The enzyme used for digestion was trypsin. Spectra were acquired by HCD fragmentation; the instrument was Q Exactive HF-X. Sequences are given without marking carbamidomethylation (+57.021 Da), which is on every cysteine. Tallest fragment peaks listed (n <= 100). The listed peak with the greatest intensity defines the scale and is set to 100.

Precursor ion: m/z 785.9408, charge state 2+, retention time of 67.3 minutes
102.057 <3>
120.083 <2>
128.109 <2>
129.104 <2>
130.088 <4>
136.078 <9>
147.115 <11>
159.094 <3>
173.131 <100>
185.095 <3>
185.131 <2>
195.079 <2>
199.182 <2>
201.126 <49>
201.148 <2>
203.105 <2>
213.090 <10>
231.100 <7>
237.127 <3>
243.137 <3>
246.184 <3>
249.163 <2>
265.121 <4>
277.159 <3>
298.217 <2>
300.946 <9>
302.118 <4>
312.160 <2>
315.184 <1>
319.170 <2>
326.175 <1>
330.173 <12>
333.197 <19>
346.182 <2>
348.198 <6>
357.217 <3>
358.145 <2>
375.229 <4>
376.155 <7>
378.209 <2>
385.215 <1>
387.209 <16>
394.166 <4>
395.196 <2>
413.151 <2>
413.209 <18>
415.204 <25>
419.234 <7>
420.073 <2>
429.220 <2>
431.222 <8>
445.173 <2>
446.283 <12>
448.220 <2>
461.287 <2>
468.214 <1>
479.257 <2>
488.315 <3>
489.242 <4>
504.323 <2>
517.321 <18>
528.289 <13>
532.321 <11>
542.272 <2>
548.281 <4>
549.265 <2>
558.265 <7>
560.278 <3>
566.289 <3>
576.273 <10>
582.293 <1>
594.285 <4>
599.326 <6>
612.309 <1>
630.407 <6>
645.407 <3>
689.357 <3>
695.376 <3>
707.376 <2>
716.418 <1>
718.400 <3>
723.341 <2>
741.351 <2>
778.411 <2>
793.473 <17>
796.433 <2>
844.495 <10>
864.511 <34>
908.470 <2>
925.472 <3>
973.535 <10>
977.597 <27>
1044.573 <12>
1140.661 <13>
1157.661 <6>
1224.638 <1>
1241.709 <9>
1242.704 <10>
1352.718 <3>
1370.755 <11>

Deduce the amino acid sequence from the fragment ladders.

Converting the precursor at m/z 785.9408 (2+) to neutral mass gives 1569.867 Da.

The y-ion series, read from the C-terminus, with a start of 19.018 (water plus a proton):
y1 147.115: +128.097 = K
y2 333.197: +186.082 = W
y3 446.283: +113.086 = L/I
y4 517.321: +71.038 = A
y5 630.407: +113.086 = L/I
y6 793.473: +163.066 = Y
y7 864.511: +71.038 = A
y8 977.597: +113.086 = L/I
y9 1140.661: +163.064 = Y
y10 1241.709: +101.048 = T
y11 1370.755: +129.046 = E
Spacing between the final y ion and MH+: 200.12 = a gap that could be L/I + S, or T + V

Start at 1.007 (a proton) and follow the b series from the N-terminus:
b2 201.126: +200.119 = a gap that could be L/I + S, or T + V
b3 330.173: +129.047 = E
b4 431.222: +101.049 = T
b5 594.285: +163.063 = Y
b6 707.376: +113.091 = L/I
b7 778.411: +71.035 = A

These singly charged ions give only part of the sequence: {200.119}ETYLAYLALWK. Leu and Ile weigh the same, so both are written L.

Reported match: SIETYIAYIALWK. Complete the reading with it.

Gap 200.119 -> SI (200.116)
The whole peptide comes to 1569.844 Da, against 1569.867 measured.

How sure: 0.99
Labelled peaks: 147.115 (y1 +K), 333.197 (y2 +W), 446.283 (y3 +L), 517.321 (y4 +A), 630.407 (y5 +I), 793.473 (y6 +Y), 864.511 (y7 +A), 977.597 (y8 +I), 1140.661 (y9 +Y), 1241.709 (y10 +T), 1370.755 (y11 +E), 201.126 (b2 +SI), 330.173 (b3 +E), 431.222 (b4 +T), 594.285 (b5 +Y), 707.376 (b6 +I), 778.411 (b7 +A), 129.104 (y1-H2O), 130.088 (y1-NH3), 315.184 (y2-H2O), 312.160 (b3-H2O), 413.209 (b4-H2O), 576.273 (b5-H2O), 689.357 (b6-H2O), 173.131 (a2), 566.289 (a5), 185.131 (int. IA), 203.105 (int. ET-CO), 213.090 (int. ET-H2O), 231.100 (int. ET), 237.127 (int. TY-CO), 243.137 (int. IE), 249.163 (int. YI-CO), 265.121 (int. TY), 277.159 (int. YI), 298.217 (int. IAL), 348.198 (int. YIA), 376.155 (int. ETY-H2O), 378.209 (int. TYI), 394.166 (int. ETY), 419.234 (int. AYIA), 102.057 (imm(E)), 136.078 (imm(Y)), 159.094 (imm(W)), 1242.704 (y10 isotope)